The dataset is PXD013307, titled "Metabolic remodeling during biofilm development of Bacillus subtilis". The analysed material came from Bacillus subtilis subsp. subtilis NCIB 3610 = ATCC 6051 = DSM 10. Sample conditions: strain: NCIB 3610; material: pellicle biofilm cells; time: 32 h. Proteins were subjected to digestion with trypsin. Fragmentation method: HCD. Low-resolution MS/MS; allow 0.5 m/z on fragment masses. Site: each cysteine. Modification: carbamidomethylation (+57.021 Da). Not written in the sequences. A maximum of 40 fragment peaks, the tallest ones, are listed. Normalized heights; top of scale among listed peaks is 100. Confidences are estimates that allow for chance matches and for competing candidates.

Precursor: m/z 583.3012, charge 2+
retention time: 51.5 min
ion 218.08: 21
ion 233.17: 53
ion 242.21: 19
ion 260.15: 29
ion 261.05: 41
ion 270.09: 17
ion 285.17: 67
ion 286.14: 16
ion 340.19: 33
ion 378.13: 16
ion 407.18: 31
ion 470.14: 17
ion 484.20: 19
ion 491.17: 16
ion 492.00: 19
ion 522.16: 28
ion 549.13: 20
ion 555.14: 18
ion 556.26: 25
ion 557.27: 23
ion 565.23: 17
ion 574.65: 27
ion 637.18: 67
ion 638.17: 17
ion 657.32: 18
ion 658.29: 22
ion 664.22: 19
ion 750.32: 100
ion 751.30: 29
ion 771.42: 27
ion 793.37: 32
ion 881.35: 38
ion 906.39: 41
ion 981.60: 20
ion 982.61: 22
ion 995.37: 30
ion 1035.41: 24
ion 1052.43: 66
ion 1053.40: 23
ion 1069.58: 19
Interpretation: LGNMIDDFLK
Confidence: 0.99
Mods: none; Precursor error: +2.5 ppm; Matched intensity: 50%; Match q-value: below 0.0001; Organism: Bacillus subtilis; Neutral mass: 1164.588 Da
Annotated peaks: y6 = 750.32, y5 = 637.18, b3 = 285.17, y9 = 1052.43, b8 = 906.39, y7 = 881.35, y3 = 407.18, y8 = 995.37, y6 isotope = 751.30, y2 = 260.15, y4 = 522.16, y9-NH3 = 1035.41, y9 isotope = 1053.40, y5 isotope = 638.17